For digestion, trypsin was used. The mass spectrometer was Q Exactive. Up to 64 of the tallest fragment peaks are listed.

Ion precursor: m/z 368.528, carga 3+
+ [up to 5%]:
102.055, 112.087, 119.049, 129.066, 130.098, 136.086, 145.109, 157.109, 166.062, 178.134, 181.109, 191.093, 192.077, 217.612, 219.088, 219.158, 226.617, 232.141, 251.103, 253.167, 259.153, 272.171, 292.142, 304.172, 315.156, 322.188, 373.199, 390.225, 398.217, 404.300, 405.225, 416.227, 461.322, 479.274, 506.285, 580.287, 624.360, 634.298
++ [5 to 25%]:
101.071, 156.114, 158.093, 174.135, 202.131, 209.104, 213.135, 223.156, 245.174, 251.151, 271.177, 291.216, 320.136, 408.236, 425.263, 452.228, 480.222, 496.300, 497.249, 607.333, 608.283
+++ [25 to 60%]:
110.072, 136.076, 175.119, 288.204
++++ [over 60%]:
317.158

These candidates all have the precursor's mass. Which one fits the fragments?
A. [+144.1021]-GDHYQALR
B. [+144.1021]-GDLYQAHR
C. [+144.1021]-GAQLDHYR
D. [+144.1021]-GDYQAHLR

The answer is D, [+144.1021]-GDYQAHLR.

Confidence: 99%
What each peak is: 317.158 b_2 | 175.119 y_1 | 110.072 H immonium | 136.076 Y immonium | 288.204 y_2 | 480.222 b_3 | 452.228 a_3 | 425.263 y_3 | 209.104 internal AH | 213.135 y_3++ | 496.300 y_4 | 251.151 internal HL | 223.156 internal HL-CO | 202.131 b_1 | 158.093 y_1-NH3 | 271.177 y_2-NH3 | 608.283 b_4 | 408.236 y_3-NH3 | 607.333 y_5-NH3 | 101.071 Q immonium | 174.135 a_1 | 181.109 internal AH-CO | 145.109 tag ion | 322.188 internal AHL | 580.287 a_4 | 479.274 y_4-NH3 | 112.087 R-NH3 immonium | 157.109 y_1-H2O | 624.360 y_5 | 304.172 y_5-NH3++